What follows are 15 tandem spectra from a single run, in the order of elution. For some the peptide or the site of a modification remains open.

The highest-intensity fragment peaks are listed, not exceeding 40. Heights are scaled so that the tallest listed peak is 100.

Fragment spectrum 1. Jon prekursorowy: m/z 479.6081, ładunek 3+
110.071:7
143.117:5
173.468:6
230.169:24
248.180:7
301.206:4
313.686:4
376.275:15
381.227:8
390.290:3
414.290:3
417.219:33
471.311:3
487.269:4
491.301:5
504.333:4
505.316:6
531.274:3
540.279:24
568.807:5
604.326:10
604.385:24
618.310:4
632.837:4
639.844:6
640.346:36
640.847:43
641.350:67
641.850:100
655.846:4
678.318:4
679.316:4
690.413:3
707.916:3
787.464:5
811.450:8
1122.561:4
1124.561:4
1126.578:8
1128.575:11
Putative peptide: (tmt)-AIGAGPDVEK(tmt) + a sodium ion in place of a proton (+21.982 Da) (site open)
Est. probability: 0.40
Neutral mass: 1435.802 Da
Fragment matches: [(230.17, "intact tag"), (301.21, "b1"), (376.28, "y1"), (414.29, "b2"), (471.31, "b3"), (505.32, "y2"), (568.81, "y9^2"), (604.39, "y3")]

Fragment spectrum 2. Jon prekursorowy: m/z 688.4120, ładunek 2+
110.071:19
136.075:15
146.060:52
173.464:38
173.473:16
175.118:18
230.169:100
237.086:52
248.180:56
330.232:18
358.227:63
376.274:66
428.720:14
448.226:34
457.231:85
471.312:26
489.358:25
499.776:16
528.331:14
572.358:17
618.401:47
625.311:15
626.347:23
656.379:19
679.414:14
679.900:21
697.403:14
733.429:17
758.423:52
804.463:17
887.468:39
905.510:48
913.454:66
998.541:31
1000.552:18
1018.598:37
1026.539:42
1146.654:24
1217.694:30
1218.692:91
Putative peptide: (tmt)-QITAN(deam)EIK(tmt)
Est. probability: 0.99
Matched intensity: 44%
Bond coverage: 7 of 7
Neutral mass: 1374.809 Da
Order taken from the database: none
Fragment matches: [(230.17, "intact tag"), (330.23, "a1"), (358.23, "b1"), (376.27, "y1"), (471.31, "b2"), (489.36, "y2"), (572.36, "b3"), (618.40, "y3"), (679.41, "precursor-H2O^2"), (679.90, "precursor-NH3^2"), (733.43, "y4"), (758.42, "b5"), (804.46, "y5"), (887.47, "b6"), (905.51, "y6"), (1000.55, "b7"), (1018.60, "y7")]

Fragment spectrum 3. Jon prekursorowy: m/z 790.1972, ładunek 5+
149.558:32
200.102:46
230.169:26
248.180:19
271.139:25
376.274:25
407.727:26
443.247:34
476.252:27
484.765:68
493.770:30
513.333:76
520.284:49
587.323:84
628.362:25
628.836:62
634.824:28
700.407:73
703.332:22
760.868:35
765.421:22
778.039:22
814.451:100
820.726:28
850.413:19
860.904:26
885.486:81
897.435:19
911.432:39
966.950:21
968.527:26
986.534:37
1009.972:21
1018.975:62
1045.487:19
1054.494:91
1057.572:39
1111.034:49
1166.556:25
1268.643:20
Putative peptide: (tmt)-IEDLNATAQAAAAQQLASQTAEHDHTGHAHDHK(tmt) isolated at M+1
Est. probability: 0.98
Matched intensity: 74%
Bond coverage: 18 of 32
Neutral mass: 3945.950 Da (M+1 peak)
Order taken from the database: I1-D3, Q9-A10, A11-Q15, S18-Q19, A21-E22, H23-D24, H25-A29
Fragment matches: [(200.10, "AQ internal"), (230.17, "intact tag"), (271.14, "AQA internal"), (376.27, "y1"), (513.33, "y2"), (587.32, "b3"), (628.36, "y3"), (634.82, "y9^2"), (700.41, "b4"), (703.33, "y17^3"), (760.87, "y11^2"), (765.42, "y4"), (814.45, "b5"), (860.90, "y13^2"), (885.49, "b6"), (897.44, "y23^3"), (911.43, "y14^2"), (966.95, "y15-NH3^2"), (968.53, "b7-H2O"), (986.53, "b7"), (1009.97, "y16-H2O^2"), (1018.98, "y16^2"), (1045.49, "y17-H2O^2"), (1054.49, "y17^2"), (1057.57, "b8"), (1111.03, "y18^2"), (1166.56, "y19-NH3^2"), (1268.64, "y9")]

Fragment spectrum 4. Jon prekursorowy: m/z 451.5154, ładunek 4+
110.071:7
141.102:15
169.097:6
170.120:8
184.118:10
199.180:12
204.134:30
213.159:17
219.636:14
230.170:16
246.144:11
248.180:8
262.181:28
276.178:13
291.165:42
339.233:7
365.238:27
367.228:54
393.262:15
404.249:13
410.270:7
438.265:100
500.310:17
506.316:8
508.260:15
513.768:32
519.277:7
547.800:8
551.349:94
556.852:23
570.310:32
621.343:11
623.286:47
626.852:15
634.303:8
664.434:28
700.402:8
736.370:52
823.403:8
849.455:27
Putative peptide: (tmt)-HALIIYD(cam)DLSK(tmt)
Est. probability: 0.30
Next best: (tmt)-HALIIYDD(cam)LSK(tmt), 0.30
The site of the modification is ambiguous.
Neutral mass: 1802.032 Da
Fragment matches (top candidate): [(110.07, "imm. H"), (184.12, "b1^2"), (219.64, "b2^2"), (230.17, "intact tag"), (276.18, "b3^2"), (339.23, "a1"), (367.23, "b1"), (410.27, "a2"), (438.27, "b2"), (513.77, "y6^2"), (551.35, "b3"), (570.31, "y7^2"), (626.85, "y8^2"), (664.43, "b4")]

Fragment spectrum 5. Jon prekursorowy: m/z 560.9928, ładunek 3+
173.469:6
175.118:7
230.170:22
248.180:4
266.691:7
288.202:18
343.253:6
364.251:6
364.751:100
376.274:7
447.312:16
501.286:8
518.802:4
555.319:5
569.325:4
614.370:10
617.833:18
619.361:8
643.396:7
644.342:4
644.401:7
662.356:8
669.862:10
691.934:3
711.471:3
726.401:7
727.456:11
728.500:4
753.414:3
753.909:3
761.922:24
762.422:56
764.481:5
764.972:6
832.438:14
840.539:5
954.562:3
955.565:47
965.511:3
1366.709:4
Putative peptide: (tmt)-LVSNLANVGDAK(tmt) and a sodium ion in place of a proton (+21.982 Da), position not fixed by the fragments
Est. probability: 0.40
Neutral mass: 1679.957 Da
Fragment matches: [(230.17, "intact tag"), (343.25, "b1"), (376.27, "y1"), (447.31, "y2"), (555.32, "precursor-NH3^3"), (643.40, "b4"), (669.86, "y11^2")]

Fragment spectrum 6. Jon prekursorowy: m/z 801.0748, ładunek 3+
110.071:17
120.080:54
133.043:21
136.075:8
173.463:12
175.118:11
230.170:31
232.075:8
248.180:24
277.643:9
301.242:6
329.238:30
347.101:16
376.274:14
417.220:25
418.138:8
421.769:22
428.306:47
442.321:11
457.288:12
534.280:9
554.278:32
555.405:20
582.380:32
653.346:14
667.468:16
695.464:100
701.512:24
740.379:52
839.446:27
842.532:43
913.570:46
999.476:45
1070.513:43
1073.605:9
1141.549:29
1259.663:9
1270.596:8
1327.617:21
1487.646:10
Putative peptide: (tmt)-VVPGLFAC(cam)GEAAC(cam)VSVHGANR isolated at M+1
Est. probability: 0.99
Matched intensity: 84%
Bond coverage: 17 of 20
Neutral mass: 2400.203 Da (M+1 peak)
Order taken from the database: P3-G4, G18-N20
Fragment matches: [(110.07, "imm. H"), (120.08, "imm. F"), (133.04, "imm. C(cam)"), (175.12, "y1"), (230.17, "intact tag"), (232.08, "AC(cam) internal"), (277.64, "y5^2"), (301.24, "a1"), (329.24, "b1"), (347.10, "C(cam)GE internal"), (417.22, "y4"), (418.14, "AC(cam)GE internal"), (428.31, "b2"), (554.28, "y5"), (582.38, "b4"), (653.35, "y6"), (667.47, "a5"), (695.46, "b5"), (740.38, "y7"), (839.45, "y8"), (842.53, "b6"), (913.57, "b7"), (999.48, "y9"), (1070.51, "y10"), (1073.61, "b8"), (1141.55, "y11"), (1259.66, "b10"), (1270.60, "y12"), (1327.62, "y13"), (1487.65, "y14")]

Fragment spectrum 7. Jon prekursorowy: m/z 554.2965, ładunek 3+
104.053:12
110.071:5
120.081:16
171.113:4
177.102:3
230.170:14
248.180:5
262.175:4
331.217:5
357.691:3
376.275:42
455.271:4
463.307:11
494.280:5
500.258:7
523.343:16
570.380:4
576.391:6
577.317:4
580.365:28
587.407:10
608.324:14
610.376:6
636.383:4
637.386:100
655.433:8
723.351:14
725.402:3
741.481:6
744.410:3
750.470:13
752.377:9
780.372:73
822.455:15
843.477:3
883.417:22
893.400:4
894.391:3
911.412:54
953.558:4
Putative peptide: (tmt)-TYNN(deam)GMLGGFK(tmt)
Est. probability: 0.99
Matched intensity: 80%
Bond coverage: 10 of 10
Neutral mass: 1659.868 Da
Order taken from the database: none
Fragment matches: [(104.05, "imm. M"), (120.08, "imm. F"), (171.11, "LG internal"), (230.17, "intact tag"), (262.18, "y2^2"), (331.22, "b1"), (376.28, "y1"), (494.28, "b2"), (523.34, "y2"), (580.37, "y3"), (608.32, "b3"), (637.39, "y4"), (723.35, "b4"), (750.47, "y5"), (752.38, "a5"), (780.37, "b5"), (883.42, "a6"), (893.40, "b6-H2O"), (894.39, "b6-NH3"), (911.41, "b6")]

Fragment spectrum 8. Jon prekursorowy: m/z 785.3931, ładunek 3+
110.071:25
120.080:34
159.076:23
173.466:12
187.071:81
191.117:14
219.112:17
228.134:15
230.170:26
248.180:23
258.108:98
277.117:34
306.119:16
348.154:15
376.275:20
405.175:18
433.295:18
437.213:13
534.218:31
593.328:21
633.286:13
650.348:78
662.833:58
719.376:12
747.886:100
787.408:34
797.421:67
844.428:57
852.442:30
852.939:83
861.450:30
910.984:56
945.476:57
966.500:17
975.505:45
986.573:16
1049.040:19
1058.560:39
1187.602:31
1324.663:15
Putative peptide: DAAFEVQVGLHELTGHGC(cam)GK(tmt)
Est. probability: 0.99
Matched intensity: 95%
Bond coverage: 18 of 19
Neutral mass: 2353.157 Da
Order taken from the database: D1-A2
Fragment matches: [(110.07, "imm. H"), (120.08, "imm. F"), (159.08, "a2"), (187.07, "b2"), (191.12, "AF-CO internal"), (219.11, "AF internal"), (228.13, "VQ internal"), (230.17, "intact tag"), (258.11, "b3"), (277.12, "FE internal"), (348.15, "AFE internal"), (376.28, "y1"), (405.18, "b4"), (433.30, "y2"), (437.21, "GLHE internal"), (534.22, "b5"), (593.33, "y3"), (633.29, "b6"), (650.35, "y4"), (662.83, "y10^2"), (719.38, "y11^2"), (747.89, "y12^2"), (787.41, "y5"), (797.42, "y13^2"), (844.43, "y6"), (852.44, "y14-H2O^2"), (852.94, "y14-NH3^2"), (861.45, "y14^2"), (910.98, "y15^2"), (945.48, "y7"), (966.50, "y16-H2O^2"), (975.51, "y16^2"), (1049.04, "y17^2"), (1058.56, "y8"), (1187.60, "y9"), (1324.66, "y10")]

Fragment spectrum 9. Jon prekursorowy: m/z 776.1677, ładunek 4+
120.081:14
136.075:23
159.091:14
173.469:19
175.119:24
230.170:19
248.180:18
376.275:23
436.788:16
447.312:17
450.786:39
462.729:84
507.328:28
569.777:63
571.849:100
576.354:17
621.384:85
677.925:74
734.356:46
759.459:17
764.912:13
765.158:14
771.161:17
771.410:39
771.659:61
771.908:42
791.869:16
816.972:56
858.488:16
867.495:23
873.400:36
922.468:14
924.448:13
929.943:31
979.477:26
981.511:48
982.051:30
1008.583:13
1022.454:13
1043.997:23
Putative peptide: (tmt)-K(tmt)ANQLEVLYDTIDVDAYEETRR isolated at M+2
Est. probability: 0.99
Matched intensity: 79%
Bond coverage: 11 of 21
Neutral mass: 3100.642 Da (M+2 peak)
Order taken from the database: K1-Q4, I12-D13, V14-D15, A16-R21
Fragment matches: [(136.08, "imm. Y"), (175.12, "y1"), (230.17, "intact tag"), (450.79, "b4^2"), (462.73, "y7^2"), (507.33, "b5^2"), (569.78, "y9^2"), (571.85, "b6^2"), (621.38, "b7^2"), (677.93, "b8^2"), (734.36, "y12^2"), (759.46, "b9^2"), (771.16, "precursor-H2O^4"), (771.41, "precursor-NH3^4"), (771.66, "precursor-NH3^4 iso1"), (771.91, "precursor-NH3^4 iso2"), (791.87, "y13^2"), (816.97, "b10^2"), (858.49, "b11-H2O^2"), (867.50, "b11^2"), (873.40, "y14^2"), (924.45, "y7"), (929.94, "y15^2"), (979.48, "y16^2"), (1022.45, "y8-NH3"), (1044.00, "y17^2")]

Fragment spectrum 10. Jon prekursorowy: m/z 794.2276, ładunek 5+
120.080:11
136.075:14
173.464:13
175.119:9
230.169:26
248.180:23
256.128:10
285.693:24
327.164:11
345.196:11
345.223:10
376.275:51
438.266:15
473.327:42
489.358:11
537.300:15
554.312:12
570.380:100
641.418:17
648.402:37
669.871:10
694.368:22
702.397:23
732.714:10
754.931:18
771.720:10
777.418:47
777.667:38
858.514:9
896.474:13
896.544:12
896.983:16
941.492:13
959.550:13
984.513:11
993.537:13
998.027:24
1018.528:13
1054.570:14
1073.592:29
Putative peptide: (tmt)-HAPLPVDNPPAWSAQAAVSNILYETPTPSAAPPK(tmt) isolated at M+1
Est. probability: 0.85
Matched intensity: 53%
Bond coverage: 11 of 33
Neutral mass: 3966.102 Da (M+1 peak)
Order taken from the database: H1-A2, P3-L4, P5-D7, P9-A11, W12-A16, A17-T27, P28-A30
Fragment matches: [(136.08, "imm. Y"), (230.17, "intact tag"), (256.13, "PSA internal"), (285.69, "y3^2"), (327.16, "PSAA internal"), (376.28, "y1"), (438.27, "b2"), (473.33, "y2"), (537.30, "b8^2"), (570.38, "y3"), (641.42, "y4"), (648.40, "b4"), (669.87, "b11^2"), (896.54, "y7"), (941.49, "b16^2"), (959.55, "b7"), (1073.59, "b8")]

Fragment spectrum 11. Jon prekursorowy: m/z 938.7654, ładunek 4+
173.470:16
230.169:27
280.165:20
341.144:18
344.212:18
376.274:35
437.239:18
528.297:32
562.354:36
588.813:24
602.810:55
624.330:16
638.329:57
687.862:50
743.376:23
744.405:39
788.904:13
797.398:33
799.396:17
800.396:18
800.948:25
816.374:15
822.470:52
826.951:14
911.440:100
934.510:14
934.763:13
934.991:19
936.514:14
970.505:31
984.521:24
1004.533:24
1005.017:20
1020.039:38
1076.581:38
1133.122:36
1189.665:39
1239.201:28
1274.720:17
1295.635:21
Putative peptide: (tmt)-EATPDGLGPHAVLLLAVSEK(tmt)PFQQATE(cam)YVR
Est. probability: 0.35
Neutral mass: 3751.032 Da
Fragment matches: [(230.17, "intact tag"), (602.81, "b10^2"), (638.33, "b11^2"), (687.86, "b12^2"), (743.38, "b5"), (744.41, "b13^2"), (800.40, "b6"), (800.95, "b14^2"), (826.95, "y11^2"), (934.51, "precursor-NH3^4"), (934.76, "precursor-NH3^4 iso1"), (934.99, "y13^2"), (970.51, "b8"), (984.52, "y14^2"), (1020.04, "y15^2"), (1076.58, "y16^2"), (1133.12, "y17^2"), (1189.67, "y18^2"), (1239.20, "y19^2"), (1274.72, "y20^2"), (1295.64, "y10")]

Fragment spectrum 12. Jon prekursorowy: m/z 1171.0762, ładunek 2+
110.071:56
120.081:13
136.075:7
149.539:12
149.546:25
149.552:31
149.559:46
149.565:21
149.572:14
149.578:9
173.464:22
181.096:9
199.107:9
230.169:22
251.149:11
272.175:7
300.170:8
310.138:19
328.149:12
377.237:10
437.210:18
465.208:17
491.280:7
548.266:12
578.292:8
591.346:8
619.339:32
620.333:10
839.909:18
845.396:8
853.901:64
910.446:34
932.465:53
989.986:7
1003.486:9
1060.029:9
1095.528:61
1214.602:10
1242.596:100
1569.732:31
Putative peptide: (tmt)-FNQPTN(deam)YFPTEHLWIFG
Est. probability: 0.95
Matched intensity: 72%
Bond coverage: 11 of 16
Neutral mass: 2340.138 Da
Order taken from the database: P4-N6, P9-E11, F16-G17
Fragment matches: [(110.07, "imm. H"), (120.08, "imm. F"), (136.08, "imm. Y"), (181.10, "PT-H2O internal"), (199.11, "PT internal"), (230.17, "intact tag"), (251.15, "HL internal"), (272.18, "LW-CO internal"), (300.17, "LW internal"), (310.14, "PTE-H2O internal"), (328.15, "PTE internal"), (377.24, "b1"), (465.21, "PTEH internal"), (491.28, "b2"), (578.29, "PTEHL internal"), (591.35, "a3"), (619.34, "b3"), (845.40, "b12-NH3^2"), (853.90, "b12^2"), (910.45, "b13^2"), (932.47, "b6"), (1003.49, "b14^2"), (1060.03, "b15^2"), (1095.53, "b7"), (1214.60, "a8"), (1242.60, "b8"), (1569.73, "b11")]

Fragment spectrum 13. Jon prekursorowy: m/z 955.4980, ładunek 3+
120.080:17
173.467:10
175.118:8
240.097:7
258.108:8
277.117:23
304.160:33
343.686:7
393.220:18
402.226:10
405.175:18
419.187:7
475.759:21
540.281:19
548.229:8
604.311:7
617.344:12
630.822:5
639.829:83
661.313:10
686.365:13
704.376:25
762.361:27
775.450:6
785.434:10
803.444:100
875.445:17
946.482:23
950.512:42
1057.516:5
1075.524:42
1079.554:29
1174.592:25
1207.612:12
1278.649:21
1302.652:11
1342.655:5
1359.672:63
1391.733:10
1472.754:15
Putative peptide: (tmt)-ATSQSVFEQALLGQVEALTLEDER isolated at M+1
Est. probability: 0.99
Matched intensity: 78%
Bond coverage: 20 of 23
Neutral mass: 2863.472 Da (M+1 peak)
Order taken from the database: A1-Q4
Fragment matches: [(120.08, "imm. F"), (175.12, "y1"), (240.10, "EQ-H2O internal"), (258.11, "EQ internal"), (277.12, "FE internal"), (304.16, "y2"), (405.18, "FEQ internal"), (419.19, "y3"), (548.23, "y4"), (617.34, "b4"), (661.31, "y5"), (686.37, "b5-H2O"), (704.38, "b5"), (762.36, "y6"), (775.45, "a6"), (785.43, "b6-H2O"), (803.44, "b6"), (875.45, "y7"), (946.48, "y8"), (950.51, "b7"), (1057.52, "y9-H2O"), (1075.52, "y9"), (1079.55, "b8"), (1174.59, "y10"), (1207.61, "b9"), (1278.65, "b10"), (1302.65, "y11"), (1342.66, "y12-NH3"), (1359.67, "y12"), (1391.73, "b11"), (1472.75, "y13")]

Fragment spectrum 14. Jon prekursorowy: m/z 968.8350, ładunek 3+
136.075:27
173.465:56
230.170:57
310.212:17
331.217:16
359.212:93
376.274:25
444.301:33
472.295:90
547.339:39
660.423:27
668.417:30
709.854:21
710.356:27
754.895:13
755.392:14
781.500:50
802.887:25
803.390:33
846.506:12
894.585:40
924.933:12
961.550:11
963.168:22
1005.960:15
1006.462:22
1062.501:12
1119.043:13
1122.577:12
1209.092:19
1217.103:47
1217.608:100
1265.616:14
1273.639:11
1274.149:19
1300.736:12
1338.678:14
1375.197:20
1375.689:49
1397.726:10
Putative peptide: (tmt)-EIPVLIYAGDADYIC(cam)NWLGNK(tmt) and a sodium ion in place of a proton (+21.982 Da), position not fixed by the fragments
Est. probability: 0.90
Neutral mass: 2903.483 Da
Fragment matches: [(136.08, "imm. Y"), (230.17, "intact tag"), (310.21, "IPV internal"), (331.22, "a1"), (359.21, "b1"), (376.27, "y1"), (444.30, "a2"), (472.30, "b2"), (547.34, "y3"), (660.42, "y4"), (668.42, "b4"), (781.50, "b5"), (802.89, "y11^2"), (803.39, "y11^2 iso1"), (846.51, "y5"), (894.59, "b6"), (963.17, "precursor-NH3^3"), (1005.96, "y15^2"), (1006.46, "y15^2 iso1"), (1062.50, "y16^2"), (1119.04, "y17^2"), (1217.10, "y19^2"), (1217.61, "y19^2 iso1"), (1273.64, "y20^2"), (1274.15, "y20^2 iso1"), (1300.74, "b10")]

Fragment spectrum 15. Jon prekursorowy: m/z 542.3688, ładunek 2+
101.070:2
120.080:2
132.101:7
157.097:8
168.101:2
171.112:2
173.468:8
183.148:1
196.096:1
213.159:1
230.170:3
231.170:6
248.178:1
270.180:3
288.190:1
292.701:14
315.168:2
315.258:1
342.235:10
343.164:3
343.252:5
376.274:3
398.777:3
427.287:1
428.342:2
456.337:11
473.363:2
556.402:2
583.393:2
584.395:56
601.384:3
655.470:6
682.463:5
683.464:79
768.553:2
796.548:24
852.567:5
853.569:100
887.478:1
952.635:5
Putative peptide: (tmt)-LIQVLGVL
Est. probability: 0.99
Matched intensity: 82%
Bond coverage: 7 of 7
Neutral mass: 1082.723 Da
Order taken from the database: none
Fragment matches: [(101.07, "imm. Q"), (132.10, "y1"), (157.10, "GV internal"), (171.11, "LG internal"), (213.16, "y2-H2O"), (230.17, "intact tag"), (231.17, "y2"), (270.18, "y3-H2O"), (288.19, "y3"), (315.26, "a1"), (343.25, "b1"), (428.34, "a2"), (456.34, "b2"), (556.40, "a3"), (584.40, "b3"), (655.47, "a4"), (683.46, "b4"), (768.55, "a5"), (796.55, "b5"), (853.57, "b6"), (952.64, "b7")]

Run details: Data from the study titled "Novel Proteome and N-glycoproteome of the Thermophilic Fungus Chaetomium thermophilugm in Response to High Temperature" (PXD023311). The sample is from Thermochaetoides thermophila. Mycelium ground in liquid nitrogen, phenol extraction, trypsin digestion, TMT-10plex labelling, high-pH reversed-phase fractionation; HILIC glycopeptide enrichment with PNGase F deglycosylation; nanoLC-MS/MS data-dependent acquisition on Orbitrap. Conditions of this sample: strain: CGMCC 3.17990; material: mycelium; medium: CCM medium; time: 3 days growth; temperature: 30, 50 and 55 °C mixed in one TMT set; fraction: 12. Protein digestion was performed with trypsin. The measurements used Q Exactive Plus as the mass spectrometer and HCD for fragmentation.